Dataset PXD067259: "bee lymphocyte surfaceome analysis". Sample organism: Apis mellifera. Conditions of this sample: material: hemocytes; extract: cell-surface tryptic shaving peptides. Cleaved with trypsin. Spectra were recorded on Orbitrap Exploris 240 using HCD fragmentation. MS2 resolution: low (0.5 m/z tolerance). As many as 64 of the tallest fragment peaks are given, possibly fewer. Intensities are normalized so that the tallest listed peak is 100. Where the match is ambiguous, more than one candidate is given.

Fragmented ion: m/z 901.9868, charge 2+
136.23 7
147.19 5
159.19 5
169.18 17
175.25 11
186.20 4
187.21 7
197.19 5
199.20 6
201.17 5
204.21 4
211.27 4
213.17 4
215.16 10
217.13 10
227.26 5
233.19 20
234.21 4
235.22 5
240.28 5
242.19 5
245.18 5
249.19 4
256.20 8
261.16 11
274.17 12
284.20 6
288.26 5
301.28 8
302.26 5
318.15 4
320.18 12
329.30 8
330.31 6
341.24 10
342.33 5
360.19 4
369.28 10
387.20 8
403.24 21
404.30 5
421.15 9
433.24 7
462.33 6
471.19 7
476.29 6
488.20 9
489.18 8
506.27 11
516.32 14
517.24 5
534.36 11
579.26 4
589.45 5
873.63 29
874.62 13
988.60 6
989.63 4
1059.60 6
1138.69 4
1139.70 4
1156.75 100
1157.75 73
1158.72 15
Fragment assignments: {"175.25": "y1", "476.29": "y4", "589.45": "y5", "873.63": "y8", "988.60": "y9", "1059.60": "y10", "1156.75": "y11", "261.16": "b2", "318.15": "b3", "433.24": "b4", "534.36": "b5", "1138.69": "y11-H2O", "1139.70": "y11-NH3", "301.28": "b3-NH3", "516.32": "b5-H2O", "233.19": "a2", "506.27": "a5", "517.24": "b5-H2O iso1", "874.62": "y8 iso1", "989.63": "y9 iso1", "1157.75": "y11 iso1"}
ID: IFGDTIPADGNLISLTR
Reliability: 0.99
Other candidates: none found
Chemical formula: C80H131N21O26
Calculated mass: 1801.9574 Da
Backbone bonds with an ion: 11 of 16
Protein's organism: Apis mellifera
Observed mass: 1801.959 Da
Order not fixed by the main ion series: I1-F2, G10-L12, S14-T16